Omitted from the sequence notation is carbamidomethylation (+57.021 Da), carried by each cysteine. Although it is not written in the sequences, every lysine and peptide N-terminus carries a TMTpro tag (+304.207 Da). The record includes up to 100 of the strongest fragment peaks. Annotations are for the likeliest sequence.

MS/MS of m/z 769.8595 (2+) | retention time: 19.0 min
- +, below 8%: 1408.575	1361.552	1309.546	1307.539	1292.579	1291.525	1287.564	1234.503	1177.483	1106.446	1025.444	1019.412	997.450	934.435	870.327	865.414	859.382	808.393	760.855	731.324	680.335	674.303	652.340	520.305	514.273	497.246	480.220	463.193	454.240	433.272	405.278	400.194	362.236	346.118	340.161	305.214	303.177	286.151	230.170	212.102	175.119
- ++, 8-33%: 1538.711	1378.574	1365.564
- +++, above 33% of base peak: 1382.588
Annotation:
175.119: y1
286.151: y2-NH3
303.177: y2
305.214: intact tag
340.161: int PNQ
346.118: int CQG
362.236: b1
400.194: y3-NH3
405.278: a2
433.272: b2
497.246: y4-NH3
514.273: y4
520.305: b3
652.340: a4
674.303: y5
680.335: b4
731.324: y6
760.855: precursor-H2O++
808.393: b5
859.382: y7
865.414: b6
997.450: a7
1019.412: y8
1025.444: b7
1106.446: y9
1177.483: y10
1538.711: precursor
Putative peptide: GASCQGCPNQR (confidence 0.99)
PTMs: only the fixed ones
Calculated monoisotopic mass: 1537.7050 Da
Mass error: -0.4 ppm
Bonds covered: 9 of 10
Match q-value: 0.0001
Order not fixed by the main ion series: P8-N9

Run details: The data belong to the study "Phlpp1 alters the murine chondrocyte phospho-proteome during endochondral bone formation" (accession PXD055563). This sample is of Mus musculus origin. Sample conditions: material: chondrocytes; extract: total protein (unenriched); fraction: 04. The peptides come from proteins digested with trypsin. The data come from Orbitrap Fusion Lumos.